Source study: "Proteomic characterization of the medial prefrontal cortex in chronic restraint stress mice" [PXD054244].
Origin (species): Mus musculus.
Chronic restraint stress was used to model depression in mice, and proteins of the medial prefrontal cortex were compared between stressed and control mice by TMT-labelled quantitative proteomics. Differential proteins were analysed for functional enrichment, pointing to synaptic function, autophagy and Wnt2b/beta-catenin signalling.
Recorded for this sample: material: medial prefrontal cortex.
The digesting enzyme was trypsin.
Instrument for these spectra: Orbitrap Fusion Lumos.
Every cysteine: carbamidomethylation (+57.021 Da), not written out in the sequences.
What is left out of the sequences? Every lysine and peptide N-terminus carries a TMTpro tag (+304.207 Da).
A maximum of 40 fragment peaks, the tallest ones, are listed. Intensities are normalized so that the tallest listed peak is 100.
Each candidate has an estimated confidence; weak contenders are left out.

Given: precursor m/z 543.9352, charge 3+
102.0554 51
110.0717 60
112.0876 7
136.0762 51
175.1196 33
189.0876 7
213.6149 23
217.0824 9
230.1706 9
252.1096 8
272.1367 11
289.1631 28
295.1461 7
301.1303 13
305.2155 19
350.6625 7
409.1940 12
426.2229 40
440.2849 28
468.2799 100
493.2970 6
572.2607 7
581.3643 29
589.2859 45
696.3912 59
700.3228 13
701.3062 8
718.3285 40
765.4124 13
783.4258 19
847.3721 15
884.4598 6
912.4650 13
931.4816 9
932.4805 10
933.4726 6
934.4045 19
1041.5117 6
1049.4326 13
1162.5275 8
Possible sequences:
  YLDSEEYHNR, almost certain, 99%
Molecular formula: C65[13C]7H105N17[15N]2O24 | Precursor mass error: +5.0 ppm | Matched intensity: 95% | Cleavages seen: 9 of 9 | Source protein: Small ribosomal subunit protein mS40 (Mrps18b, Q99N84) | Organism: Mus musculus
Interpreted peaks: y1 = 175.1196, y2 = 289.1631, y3 = 426.2229, y3++ = 213.6149, y4 = 589.2859, y4++ = 295.1461, y5 = 718.3285, y6 = 847.3721, y7 = 934.4045, y8 = 1049.4326, y9 = 1162.5275, b1 = 468.2799, b2 = 581.3643, b3 = 696.3912, b4 = 783.4258, b5 = 912.4650, b6 = 1041.5117, y2-NH3 = 272.1367, y3-NH3 = 409.1940, y4-NH3 = 572.2607, y5-H2O = 700.3228, y5-NH3 = 701.3062, y5-H2O++ = 350.6625, b4-H2O = 765.4124, a1 = 440.2849, internal SE-CO = 189.0876, internal SE = 217.0824, internal HN = 252.1096, internal YH = 301.1303, immonium E = 102.0554, immonium H = 110.0717, immonium R-NH3 = 112.0876, immonium Y = 136.0762, tag ion = 305.2155